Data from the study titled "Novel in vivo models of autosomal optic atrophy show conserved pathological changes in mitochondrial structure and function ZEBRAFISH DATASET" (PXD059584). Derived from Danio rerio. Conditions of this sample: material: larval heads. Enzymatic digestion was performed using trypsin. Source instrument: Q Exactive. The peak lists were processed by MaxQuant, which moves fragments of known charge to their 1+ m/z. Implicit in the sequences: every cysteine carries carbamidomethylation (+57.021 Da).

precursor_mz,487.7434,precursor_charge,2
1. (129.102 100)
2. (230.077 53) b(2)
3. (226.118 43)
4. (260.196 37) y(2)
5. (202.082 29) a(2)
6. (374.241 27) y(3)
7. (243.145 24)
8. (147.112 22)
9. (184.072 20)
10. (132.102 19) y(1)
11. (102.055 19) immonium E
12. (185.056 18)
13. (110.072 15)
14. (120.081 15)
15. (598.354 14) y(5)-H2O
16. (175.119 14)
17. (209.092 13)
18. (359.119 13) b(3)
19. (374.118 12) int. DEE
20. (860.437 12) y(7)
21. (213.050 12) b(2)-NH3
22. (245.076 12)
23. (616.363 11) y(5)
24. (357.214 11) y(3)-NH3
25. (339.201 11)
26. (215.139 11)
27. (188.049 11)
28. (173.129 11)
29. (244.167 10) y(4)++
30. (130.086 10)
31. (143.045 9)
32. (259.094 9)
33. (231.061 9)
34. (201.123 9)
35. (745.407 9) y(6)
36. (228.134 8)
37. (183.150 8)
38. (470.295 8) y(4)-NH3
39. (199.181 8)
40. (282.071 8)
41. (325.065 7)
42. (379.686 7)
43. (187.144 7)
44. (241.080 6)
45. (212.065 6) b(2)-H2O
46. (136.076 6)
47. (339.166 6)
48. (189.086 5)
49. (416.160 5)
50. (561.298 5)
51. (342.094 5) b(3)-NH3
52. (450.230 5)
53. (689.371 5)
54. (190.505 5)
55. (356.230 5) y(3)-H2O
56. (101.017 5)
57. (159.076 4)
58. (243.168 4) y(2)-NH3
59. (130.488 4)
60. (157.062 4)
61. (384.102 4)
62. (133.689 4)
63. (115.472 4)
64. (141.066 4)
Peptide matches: {"NDEELNKL": "firm"}
Modified residues: none
Elemental formula: C40H67N11O17
Theoretical neutral mass: 973.4716 Da
Mass error: +0.6 ppm
Cleavages seen: 7 of 7
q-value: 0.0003
Neutral mass: 973.472 Da